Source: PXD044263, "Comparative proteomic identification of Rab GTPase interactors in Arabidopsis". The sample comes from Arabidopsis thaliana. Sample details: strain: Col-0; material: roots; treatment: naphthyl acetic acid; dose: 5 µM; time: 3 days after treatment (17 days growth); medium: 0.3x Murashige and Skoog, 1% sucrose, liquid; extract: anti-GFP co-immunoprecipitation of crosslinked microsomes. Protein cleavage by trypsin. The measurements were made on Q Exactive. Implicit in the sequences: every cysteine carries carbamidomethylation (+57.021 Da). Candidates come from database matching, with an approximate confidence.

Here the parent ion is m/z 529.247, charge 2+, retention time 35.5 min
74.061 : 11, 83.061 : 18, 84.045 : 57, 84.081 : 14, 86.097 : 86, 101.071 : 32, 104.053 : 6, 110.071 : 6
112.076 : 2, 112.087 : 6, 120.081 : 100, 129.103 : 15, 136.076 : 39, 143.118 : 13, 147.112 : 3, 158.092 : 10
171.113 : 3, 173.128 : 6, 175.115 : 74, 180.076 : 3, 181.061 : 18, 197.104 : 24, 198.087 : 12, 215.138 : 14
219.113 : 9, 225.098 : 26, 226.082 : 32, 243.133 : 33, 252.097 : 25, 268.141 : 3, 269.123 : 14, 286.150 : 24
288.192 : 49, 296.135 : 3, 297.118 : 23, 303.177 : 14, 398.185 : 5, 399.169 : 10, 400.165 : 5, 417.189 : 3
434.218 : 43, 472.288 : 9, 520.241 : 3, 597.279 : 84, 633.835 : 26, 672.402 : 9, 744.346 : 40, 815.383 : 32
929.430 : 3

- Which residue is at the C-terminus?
  Arginine [R].

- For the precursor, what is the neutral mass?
  It is 1056.479 Da, since (m/z − 1.00728) × 2 gives that value.

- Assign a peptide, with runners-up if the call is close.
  {"QNAFYMQR": 0.99}

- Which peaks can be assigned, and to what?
  84.045 → Q-NH3 immonium
101.071 → a1
104.053 → M immonium
112.087 → R-NH3 immonium
120.081 → F immonium
136.076 → Y immonium
158.092 → y1-NH3
219.113 → internal AF
225.098 → b2-H2O
226.082 → b2-NH3
286.150 → a3
296.135 → b3-H2O
297.118 → b3-NH3
303.177 → y2
417.189 → y3-NH3
434.218 → y3
520.241 → parent-H2O++
597.279 → y4
744.346 → y5
815.383 → y6
929.430 → y7

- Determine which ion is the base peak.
  What appears at m/z 120.081 is F immonium, namely the immonium ion of phenylalanine.

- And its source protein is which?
  Vacuolar protein sorting-associated protein 35A (VPS35A, Q7X659), residues 22 to 29 (shared; other genes: 7).

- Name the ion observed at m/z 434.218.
  Ion y3 is the peak at m/z 434.218: the last 3 residues (MQR), charge 1+.